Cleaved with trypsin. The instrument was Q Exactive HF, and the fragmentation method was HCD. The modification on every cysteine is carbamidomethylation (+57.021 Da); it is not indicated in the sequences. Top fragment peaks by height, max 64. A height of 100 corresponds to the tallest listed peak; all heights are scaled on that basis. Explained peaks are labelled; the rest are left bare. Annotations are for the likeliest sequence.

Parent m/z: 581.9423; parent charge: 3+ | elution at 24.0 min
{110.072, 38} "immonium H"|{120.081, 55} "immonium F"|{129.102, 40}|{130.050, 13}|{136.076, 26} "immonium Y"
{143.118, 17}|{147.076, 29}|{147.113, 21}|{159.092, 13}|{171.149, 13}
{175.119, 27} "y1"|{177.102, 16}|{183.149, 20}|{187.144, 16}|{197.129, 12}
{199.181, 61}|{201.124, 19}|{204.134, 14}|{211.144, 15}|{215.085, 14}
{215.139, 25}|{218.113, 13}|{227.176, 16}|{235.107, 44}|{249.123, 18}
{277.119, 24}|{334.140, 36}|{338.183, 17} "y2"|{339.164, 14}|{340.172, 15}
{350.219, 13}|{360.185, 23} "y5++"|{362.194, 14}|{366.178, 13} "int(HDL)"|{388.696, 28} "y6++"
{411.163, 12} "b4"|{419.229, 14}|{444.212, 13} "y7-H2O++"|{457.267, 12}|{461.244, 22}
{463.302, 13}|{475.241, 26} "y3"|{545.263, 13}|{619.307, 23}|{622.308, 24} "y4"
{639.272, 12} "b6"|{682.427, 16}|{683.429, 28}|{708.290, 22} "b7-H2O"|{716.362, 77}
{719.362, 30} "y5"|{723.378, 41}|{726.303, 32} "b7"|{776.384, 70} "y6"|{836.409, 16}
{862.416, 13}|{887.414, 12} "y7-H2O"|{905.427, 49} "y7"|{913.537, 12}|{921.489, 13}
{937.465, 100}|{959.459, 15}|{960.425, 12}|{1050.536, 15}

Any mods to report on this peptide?
No modifications to list.

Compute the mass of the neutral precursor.
Subtract 1.00728 from the m/z and multiply the result by 3: 1742.805 Da.

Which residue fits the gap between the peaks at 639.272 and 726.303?
Between the peaks lies a gap of 87.031, matching serine (S), for which the residue mass is 87.032.

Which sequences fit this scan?
GTHDLDSIEGPFHYR
Confidence: firm

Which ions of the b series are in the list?
b4, b6 and b7.

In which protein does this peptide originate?
Phenylalanine--tRNA ligase beta subunit (FRS1, P15624), residues 146 to 160.